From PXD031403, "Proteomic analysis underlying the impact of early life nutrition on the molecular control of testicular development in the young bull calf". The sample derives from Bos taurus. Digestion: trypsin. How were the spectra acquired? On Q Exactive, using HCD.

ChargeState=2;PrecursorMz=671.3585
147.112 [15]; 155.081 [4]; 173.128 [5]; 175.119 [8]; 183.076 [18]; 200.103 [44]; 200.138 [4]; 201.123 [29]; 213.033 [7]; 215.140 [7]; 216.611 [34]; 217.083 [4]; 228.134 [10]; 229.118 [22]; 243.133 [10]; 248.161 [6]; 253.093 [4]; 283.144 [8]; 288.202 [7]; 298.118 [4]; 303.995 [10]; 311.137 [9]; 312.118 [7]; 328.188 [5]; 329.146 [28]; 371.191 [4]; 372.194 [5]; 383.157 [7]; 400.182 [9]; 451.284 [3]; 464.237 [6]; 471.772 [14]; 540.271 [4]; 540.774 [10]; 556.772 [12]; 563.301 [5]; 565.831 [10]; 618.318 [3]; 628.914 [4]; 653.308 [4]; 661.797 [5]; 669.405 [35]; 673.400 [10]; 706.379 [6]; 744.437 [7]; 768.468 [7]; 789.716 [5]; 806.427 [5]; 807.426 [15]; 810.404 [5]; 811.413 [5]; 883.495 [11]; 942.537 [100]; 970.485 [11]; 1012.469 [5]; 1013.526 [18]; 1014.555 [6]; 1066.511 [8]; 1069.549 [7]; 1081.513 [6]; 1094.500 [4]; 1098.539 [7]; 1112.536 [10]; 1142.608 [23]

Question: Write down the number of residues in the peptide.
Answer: 13 residues long.

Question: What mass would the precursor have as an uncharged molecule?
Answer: Neutral mass: 1340.702 Da; formula: (m/z − 1.00728) × 2.

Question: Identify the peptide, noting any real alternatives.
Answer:
1) AQEAPTASQGLLR | 99%

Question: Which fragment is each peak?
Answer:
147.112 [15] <n/a>; 155.081 [4] <n/a>; 173.128 [5] <n/a>; 175.119 [8] <y1>; 183.076 [18] <b2-17>; 200.103 [44] <b2>; 200.138 [4] <n/a>; 201.123 [29] <n/a>; 213.033 [7] <n/a>; 215.140 [7] <n/a>; 216.611 [34] <n/a>; 217.083 [4] <n/a>; 228.134 [10] <n/a>; 229.118 [22] <n/a>; 243.133 [10] <n/a>; 248.161 [6] <n/a>; 253.093 [4] <n/a>; 283.144 [8] <n/a>; 288.202 [7] <y2>; 298.118 [4] <n/a>; 303.995 [10] <n/a>; 311.137 [9] <b3-18>; 312.118 [7] <b3-17>; 328.188 [5] <n/a>; 329.146 [28] <b3>; 371.191 [4] <n/a>; 372.194 [5] <n/a>; 383.157 [7] <b4-17>; 400.182 [9] <b4>; 451.284 [3] <n/a>; 464.237 [6] <n/a>; 471.772 [14] <y9^2>; 540.271 [4] <n/a>; 540.774 [10] <n/a>; 556.772 [12] <n/a>; 563.301 [5] <y11-17^2>; 565.831 [10] <n/a>; 618.318 [3] <n/a>; 628.914 [4] <n/a>; 653.308 [4] <n/a>; 661.797 [5] <n/a>; 669.405 [35] <n/a>; 673.400 [10] <y6>; 706.379 [6] <n/a>; 744.437 [7] <y7>; 768.468 [7] <n/a>; 789.716 [5] <n/a>; 806.427 [5] <n/a>; 807.426 [15] <n/a>; 810.404 [5] <n/a>; 811.413 [5] <n/a>; 883.495 [11] <n/a>; 942.537 [100] <y9>; 970.485 [11] <n/a>; 1012.469 [5] <n/a>; 1013.526 [18] <n/a>; 1014.555 [6] <n/a>; 1066.511 [8] <n/a>; 1069.549 [7] <n/a>; 1081.513 [6] <n/a>; 1094.500 [4] <n/a>; 1098.539 [7] <n/a>; 1112.536 [10] <n/a>; 1142.608 [23] <y11>